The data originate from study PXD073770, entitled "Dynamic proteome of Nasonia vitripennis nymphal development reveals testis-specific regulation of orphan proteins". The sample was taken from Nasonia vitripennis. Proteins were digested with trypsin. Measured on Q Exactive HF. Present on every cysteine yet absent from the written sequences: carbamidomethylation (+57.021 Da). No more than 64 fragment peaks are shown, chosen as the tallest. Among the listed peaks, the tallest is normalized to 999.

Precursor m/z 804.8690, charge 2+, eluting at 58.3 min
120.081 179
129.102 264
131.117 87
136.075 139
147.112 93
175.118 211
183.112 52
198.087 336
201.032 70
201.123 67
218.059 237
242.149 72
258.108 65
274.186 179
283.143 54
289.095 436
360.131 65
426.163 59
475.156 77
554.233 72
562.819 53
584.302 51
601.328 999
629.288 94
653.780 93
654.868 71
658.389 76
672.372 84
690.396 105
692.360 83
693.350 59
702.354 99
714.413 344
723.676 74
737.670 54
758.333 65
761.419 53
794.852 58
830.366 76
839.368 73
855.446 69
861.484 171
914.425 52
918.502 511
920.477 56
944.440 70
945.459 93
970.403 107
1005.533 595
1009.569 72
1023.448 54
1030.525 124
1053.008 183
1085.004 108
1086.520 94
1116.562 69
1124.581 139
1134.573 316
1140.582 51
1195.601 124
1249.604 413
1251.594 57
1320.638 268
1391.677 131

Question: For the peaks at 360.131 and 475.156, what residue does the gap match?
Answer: The gap amounts to 115.025; the matching residue is aspartate (D) at residue mass 115.027.

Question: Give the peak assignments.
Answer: 175.118: y1+ +R; 274.186: y2+ +V; 601.328: y5+ +PTE; 714.413: y6+ +L; 861.484: y7+ +F; 918.502: y8+ +G; 1005.533: y9+ +S; 1134.573: y10+ +E; 1249.604: y11+ +D; 1320.638: y12+ +A; 1391.677: y13+ +A; 218.059: b2+ +GC; 289.095: b3+ +A; 360.131: b4+ +A; 475.156: b5+ +D; 584.302: y5-NH3+; 1116.562: y10-H2O+; 258.108: internal-AAD; 120.081: imm F

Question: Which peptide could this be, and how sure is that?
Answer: GCAADESGFLPTEVR
Confidence: very high
Could also be: n/a